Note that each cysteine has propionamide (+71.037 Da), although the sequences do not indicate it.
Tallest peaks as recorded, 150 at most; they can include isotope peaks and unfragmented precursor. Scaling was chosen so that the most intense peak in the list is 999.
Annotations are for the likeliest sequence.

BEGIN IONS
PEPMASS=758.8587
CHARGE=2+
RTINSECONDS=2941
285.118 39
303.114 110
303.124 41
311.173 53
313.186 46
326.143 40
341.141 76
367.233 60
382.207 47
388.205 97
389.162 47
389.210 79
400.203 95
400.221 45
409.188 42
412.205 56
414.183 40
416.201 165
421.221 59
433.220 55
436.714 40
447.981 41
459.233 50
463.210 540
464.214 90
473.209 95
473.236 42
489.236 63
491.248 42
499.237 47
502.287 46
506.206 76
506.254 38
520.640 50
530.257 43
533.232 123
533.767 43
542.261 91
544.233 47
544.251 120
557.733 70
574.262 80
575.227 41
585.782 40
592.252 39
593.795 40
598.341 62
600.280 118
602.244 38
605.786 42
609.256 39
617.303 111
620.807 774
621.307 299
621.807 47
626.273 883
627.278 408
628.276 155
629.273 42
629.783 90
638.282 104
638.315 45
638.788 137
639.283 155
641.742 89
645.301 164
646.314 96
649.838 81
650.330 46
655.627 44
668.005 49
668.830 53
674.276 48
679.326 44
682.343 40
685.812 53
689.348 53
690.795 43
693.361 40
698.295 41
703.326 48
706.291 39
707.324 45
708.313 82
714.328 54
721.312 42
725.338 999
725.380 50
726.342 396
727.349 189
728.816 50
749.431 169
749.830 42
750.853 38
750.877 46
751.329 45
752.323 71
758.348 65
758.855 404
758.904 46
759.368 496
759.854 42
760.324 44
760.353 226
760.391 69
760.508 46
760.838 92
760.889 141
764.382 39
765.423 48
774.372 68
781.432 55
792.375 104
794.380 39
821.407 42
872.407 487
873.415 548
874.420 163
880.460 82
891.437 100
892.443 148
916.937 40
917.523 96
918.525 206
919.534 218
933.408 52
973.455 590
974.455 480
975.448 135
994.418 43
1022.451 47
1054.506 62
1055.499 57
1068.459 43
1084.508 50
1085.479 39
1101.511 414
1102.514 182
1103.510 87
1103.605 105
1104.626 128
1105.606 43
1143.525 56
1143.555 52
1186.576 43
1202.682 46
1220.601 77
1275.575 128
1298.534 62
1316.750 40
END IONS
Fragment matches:
m/z 792.38: y(7)
m/z 891.44: y(8)
m/z 1054.51: y(9)
m/z 463.21: b(4)
m/z 626.27: b(5)
m/z 725.34: b(6)
m/z 685.81: b(12) 2+
m/z 774.37: y(7)-H2O
m/z 873.42: y(8)-H2O
m/z 758.86: precursor 2+
m/z 464.21: b(4) isotope
m/z 627.28: b(5) isotope
m/z 628.28: b(5) 2nd isotope
m/z 726.34: b(6) isotope
m/z 727.35: b(6) 2nd isotope
m/z 874.42: y(8)-H2O isotope
Proposed peptides:
- YIGEYVDGRMEGK [toss-up, 60%]
- anything else [toss-up, 40%]

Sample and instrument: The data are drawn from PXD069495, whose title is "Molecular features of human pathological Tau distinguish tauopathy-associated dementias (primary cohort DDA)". The sample is from Homo sapiens. The sample: material: cerebral cortex; clinical group: chronic traumatic encephalopathy; extract: sarkosyl-insoluble fraction. Proteolytic enzyme: trypsin. These spectra were measured on timsTOF Pro.